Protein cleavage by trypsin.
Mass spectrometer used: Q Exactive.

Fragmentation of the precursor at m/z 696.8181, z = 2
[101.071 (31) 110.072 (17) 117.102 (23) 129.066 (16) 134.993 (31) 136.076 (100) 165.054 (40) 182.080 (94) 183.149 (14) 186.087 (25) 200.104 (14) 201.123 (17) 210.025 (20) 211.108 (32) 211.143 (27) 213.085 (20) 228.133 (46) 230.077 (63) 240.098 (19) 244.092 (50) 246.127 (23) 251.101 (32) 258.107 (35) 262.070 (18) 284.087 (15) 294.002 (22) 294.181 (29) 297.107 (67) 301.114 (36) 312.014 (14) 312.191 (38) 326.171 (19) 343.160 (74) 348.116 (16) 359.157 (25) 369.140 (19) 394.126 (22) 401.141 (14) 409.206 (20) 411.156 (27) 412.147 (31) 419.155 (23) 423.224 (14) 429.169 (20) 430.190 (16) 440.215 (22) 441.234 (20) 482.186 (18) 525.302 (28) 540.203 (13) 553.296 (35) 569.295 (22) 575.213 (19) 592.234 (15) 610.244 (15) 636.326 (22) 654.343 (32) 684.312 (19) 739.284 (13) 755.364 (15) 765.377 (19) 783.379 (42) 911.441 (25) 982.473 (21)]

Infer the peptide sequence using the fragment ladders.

A precursor at m/z 696.8181 with charge 2+ means a neutral mass of 1391.622 Da.

Start at 19.018 (water plus a proton) and follow the y series from the C-terminus:
y1 182.080: +163.062 = Y
y2 297.107: +115.027 = D
y4 482.186: +185.079 = a mass that would fit A + N, or G + Q
y5 610.244: +128.058 = Q
y6 739.284: +129.040 = E
Remainder from the last y ion to MH+: 653.34 = unidentified residues

b series, read from the N-terminus, starting from a proton (1.007):
b2 228.133: +227.126 = a mass that would fit A + R, or L/I + N, or Q + V
b3 343.160: +115.027 = D
b4 440.215: +97.055 = P
b5 553.296: +113.081 = L/I
b6 654.343: +101.047 = T
b7 783.379: +129.036 = E
b8 911.441: +128.062 = Q
b9 982.473: +71.032 = A
Between the last b ion and the whole peptide (MH+ - H2O): 392.15 = unidentified residues

b 982.473 plus y 297.107 differs from the neutral mass plus two protons by 114.06 = N

These steps get as far as [gap 227.126]DPLTEQANDY, leaving the gaps open. L = Leu or Ile.

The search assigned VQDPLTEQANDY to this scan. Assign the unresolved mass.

VQ accounts for the 227.126 gap (calc. 227.127).
Whole peptide: calculated 1391.620 Da, measured 1391.622.

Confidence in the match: 99%
Ion assignments: {"101.071": "immonium Q", "136.076": "immonium Y", "182.080": "y1", "183.149": "internal PL-CO", "186.087": "internal AN", "200.104": "internal QA", "211.108": "b2-NH3", "211.143": "internal PL", "213.085": "internal DP", "228.133": "b2", "230.077": "internal ND", "240.098": "internal EQ-H2O", "244.092": "internal QD", "258.107": "internal EQ", "294.181": "internal PLT-H2O", "297.107": "y2", "301.114": "internal AND", "312.191": "internal PLT", "326.171": "internal DPL", "343.160": "b3", "359.157": "internal TEQ", "394.126": "y3-NH3", "429.169": "internal QAND", "430.190": "internal TEQA", "440.215": "b4", "441.234": "internal PLTE", "482.186": "y4", "525.302": "a5", "553.296": "b5", "592.234": "y5-H2O", "610.244": "y5", "636.326": "b6-H2O", "654.343": "b6", "739.284": "y6", "765.377": "b7-H2O", "783.379": "b7", "911.441": "b8", "982.473": "b9"}